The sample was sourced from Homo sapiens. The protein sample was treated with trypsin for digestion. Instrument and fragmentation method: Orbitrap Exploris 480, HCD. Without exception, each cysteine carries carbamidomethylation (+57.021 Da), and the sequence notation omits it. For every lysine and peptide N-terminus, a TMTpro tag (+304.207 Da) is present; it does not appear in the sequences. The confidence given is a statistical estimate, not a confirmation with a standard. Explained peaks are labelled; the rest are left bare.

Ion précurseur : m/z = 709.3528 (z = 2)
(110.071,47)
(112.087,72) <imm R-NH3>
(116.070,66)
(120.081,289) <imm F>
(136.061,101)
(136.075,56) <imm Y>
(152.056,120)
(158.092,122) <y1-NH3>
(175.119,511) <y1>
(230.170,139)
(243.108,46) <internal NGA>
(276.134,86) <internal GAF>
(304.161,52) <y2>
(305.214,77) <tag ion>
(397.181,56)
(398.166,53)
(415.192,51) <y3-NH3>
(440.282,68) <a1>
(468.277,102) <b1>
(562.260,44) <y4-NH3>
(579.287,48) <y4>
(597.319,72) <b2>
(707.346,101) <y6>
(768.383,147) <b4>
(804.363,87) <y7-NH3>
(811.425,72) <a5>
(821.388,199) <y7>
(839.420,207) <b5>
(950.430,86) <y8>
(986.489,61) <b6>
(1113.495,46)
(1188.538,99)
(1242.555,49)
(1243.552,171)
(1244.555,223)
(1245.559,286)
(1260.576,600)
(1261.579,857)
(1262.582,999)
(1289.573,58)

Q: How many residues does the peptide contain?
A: 9 residues long.

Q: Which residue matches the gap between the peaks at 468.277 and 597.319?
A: The gap is 129.042, which matches glutamate (E), residue mass 129.043.

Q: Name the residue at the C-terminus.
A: R = arginine.

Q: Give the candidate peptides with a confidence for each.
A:
#1 YENGAFQER: 0.99